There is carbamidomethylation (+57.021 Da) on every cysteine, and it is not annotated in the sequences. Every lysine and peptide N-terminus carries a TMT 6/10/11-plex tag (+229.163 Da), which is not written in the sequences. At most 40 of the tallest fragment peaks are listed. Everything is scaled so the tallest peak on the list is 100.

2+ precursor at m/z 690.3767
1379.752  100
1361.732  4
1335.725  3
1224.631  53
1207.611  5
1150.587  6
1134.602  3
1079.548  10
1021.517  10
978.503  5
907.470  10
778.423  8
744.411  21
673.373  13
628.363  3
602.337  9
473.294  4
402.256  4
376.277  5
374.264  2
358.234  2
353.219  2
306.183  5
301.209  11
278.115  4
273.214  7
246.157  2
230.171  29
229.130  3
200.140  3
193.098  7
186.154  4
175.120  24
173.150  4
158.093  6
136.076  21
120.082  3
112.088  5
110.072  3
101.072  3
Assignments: y1 = 175.120, y2 = 246.157, y7 = 778.423, y9 = 978.503, y10 = 1079.548, b1 = 301.209, b2 = 402.256, b3 = 473.294, b4 = 602.337, b5 = 673.373, b6 = 744.411, b7 = 907.470, b8 = 1021.517, b9 = 1134.602, y1-NH3 = 158.093, y2-NH3 = 229.130, a1 = 273.214, a2 = 374.264, p = 1379.752, int YN = 278.115, immonium R-NH3 = 112.088, immonium Y = 136.076, tag ion = 230.171
Top hit: ATAEAAYNIAR
Match confidence: 99%
Modifications: only the fixed ones; Elemental formula: C57[13C]4H99N16[15N]O19; Calculated monoisotopic mass: 1378.7408 Da; Intensity explained: 73%; Bond coverage: 10 of 10; Protein match: Metalloprotease PmbA (pmbA, Q0K887); Location: 92-102; Taxon: Cupriavidus necator; Stretches of unproven order: none

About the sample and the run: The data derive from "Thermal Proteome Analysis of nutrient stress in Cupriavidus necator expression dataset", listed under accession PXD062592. Species: Cupriavidus necator H16. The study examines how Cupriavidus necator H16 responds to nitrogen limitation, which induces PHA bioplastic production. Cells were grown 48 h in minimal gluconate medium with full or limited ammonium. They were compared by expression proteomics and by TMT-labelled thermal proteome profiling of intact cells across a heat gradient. Conditions of this sample: strain: H16; material: cells. Protease: trypsin. Spectra from Q Exactive. Peaks come from MaxQuant's processed lists, in which most multiply charged fragments are given as 1+.